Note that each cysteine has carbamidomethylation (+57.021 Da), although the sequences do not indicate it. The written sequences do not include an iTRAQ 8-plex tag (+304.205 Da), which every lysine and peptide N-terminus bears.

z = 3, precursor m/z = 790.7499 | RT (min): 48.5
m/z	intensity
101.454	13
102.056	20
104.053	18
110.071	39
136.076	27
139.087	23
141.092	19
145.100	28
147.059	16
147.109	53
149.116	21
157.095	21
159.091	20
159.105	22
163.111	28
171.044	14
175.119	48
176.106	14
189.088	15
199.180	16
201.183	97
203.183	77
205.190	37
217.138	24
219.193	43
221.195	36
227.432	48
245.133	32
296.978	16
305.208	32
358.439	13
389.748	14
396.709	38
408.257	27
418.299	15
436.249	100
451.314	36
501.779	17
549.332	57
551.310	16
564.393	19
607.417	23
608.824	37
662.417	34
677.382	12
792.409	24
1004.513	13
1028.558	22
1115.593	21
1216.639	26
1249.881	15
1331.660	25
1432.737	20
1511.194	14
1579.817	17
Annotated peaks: y1 +R (175.119), y2 +K (607.417), y5 +YEE (1028.558), y6 +S (1115.593), y7 +T (1216.639), y7++ (608.824), y8 +D (1331.660), y9 +T (1432.737), b1 +M (436.249), b2 +L (549.332), b3 +L (662.417), a1 (408.257), immonium E (102.056), immonium M (104.053), immonium Y (136.076)
Proposed sequence: MLLEFTDTSYEEKR
Confidence: 99%
Modified residues: only the fixed ones | Elemental formula: C91[13C]14H168N24[15N]2O33S | Mass error: -5.0 ppm | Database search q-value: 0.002 | Neutral mass: 2369.228 Da

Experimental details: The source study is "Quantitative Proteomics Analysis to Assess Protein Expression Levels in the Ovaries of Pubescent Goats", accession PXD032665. Sample source (organism): Capra hircus. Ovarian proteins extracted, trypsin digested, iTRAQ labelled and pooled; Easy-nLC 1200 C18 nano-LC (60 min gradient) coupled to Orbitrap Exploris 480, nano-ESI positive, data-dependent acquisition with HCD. Recorded for this sample: strain: Anhui white goat; material: ovary; itraq mix: prepubertal and pubertal ovaries. For digestion, trypsin was used.